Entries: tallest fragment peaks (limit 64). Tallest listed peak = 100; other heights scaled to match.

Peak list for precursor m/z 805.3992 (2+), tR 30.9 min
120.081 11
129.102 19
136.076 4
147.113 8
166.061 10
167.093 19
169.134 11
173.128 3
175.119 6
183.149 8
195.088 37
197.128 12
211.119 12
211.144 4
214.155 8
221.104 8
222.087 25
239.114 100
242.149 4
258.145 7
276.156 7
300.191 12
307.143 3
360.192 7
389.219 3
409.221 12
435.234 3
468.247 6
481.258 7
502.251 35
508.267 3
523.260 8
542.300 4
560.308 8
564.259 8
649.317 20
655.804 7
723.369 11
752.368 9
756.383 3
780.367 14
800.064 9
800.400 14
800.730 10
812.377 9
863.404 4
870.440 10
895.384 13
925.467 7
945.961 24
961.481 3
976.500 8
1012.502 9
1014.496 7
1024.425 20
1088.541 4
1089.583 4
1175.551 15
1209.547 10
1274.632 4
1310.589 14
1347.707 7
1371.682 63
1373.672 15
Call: THPVYSLYFPEEK, confident
Modified residues: none
Molecular formula: C77H108N16O22
Precursor error: +0.9 ppm
Cleavages seen: 10 of 12
Protein match: Translocation protein SEC63 homolog (SEC63, Q9UGP8)
Location: 635-647
Organism: Homo sapiens
Peak labels: b2 = 239.11 | y11 = 1371.68 | y4 = 502.25 | y5 = 649.32 | y1-H2O = 129.10 | PV internal = 197.13 | a2 = 211.12 | imm. F = 120.08 | PV-CO internal = 169.13 | PVYSLY internal = 723.37 | y6 = 812.38 | y8 = 1012.50 | y1 = 147.11 | b2-H2O = 221.10 | PVYSL internal = 560.31 | PVY internal = 360.19 | y7 = 925.47 | y2-H2O = 258.15 | y2 = 276.16 | imm. Y = 136.08 | y10 = 1274.63 | b4 = 435.23 | b8 = 961.48

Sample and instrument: Origin (species): Homo sapiens. Experimental condition: run type: fraction series; strain: Hep3B; material: cells; health: hepatocellular carcinoma; method: Q Exactive, data-dependent LC-MS/MS; fraction: fraction 7. Frag. method: HCD.